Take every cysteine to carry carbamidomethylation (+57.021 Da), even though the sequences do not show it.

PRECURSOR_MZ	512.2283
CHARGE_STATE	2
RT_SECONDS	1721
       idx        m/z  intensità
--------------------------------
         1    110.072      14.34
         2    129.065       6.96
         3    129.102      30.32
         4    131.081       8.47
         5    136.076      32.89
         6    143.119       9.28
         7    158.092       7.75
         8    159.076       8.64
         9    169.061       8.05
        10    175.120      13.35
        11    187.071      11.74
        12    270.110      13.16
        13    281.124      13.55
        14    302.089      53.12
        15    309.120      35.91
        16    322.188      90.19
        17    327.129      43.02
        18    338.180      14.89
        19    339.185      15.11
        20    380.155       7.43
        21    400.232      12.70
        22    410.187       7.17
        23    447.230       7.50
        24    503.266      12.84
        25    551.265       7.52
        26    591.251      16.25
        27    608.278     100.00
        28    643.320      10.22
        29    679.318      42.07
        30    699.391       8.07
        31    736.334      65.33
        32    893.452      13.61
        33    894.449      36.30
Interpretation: EGTGAGNDFR [firm, 99%]
Formula: C41H62N14O17 | Calculated mass: 1022.4417 Da | Precursor mass error: +0.3 ppm | Backbone bonds with an ion: 7 of 9 | Source protein: Glucose-6-phosphate isomerase (pgi, A0A3S6QQ96) | Measured neutral mass: 1022.442 Da
Peak identities:
129.065 → int(GA)
158.092 → y1-NH3
159.076 → a2
169.061 → b2-H2O
175.120 → y1
187.071 → b2
270.110 → b3-H2O
322.188 → y2
327.129 → b4-H2O
410.187 → y8-H2O++
551.265 → y4
591.251 → y5-NH3
608.278 → y5
679.318 → y6
736.334 → y7

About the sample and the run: The sample: organism: Liquorilactobacillus hordei; strain: TMW 1.1822; material: whole culture cells; treatment: none (single culture); time: 10 hour; medium: water kefir medium. Proteins were subjected to digestion with trypsin. Which instrument and fragmentation? Q Exactive HF and HCD.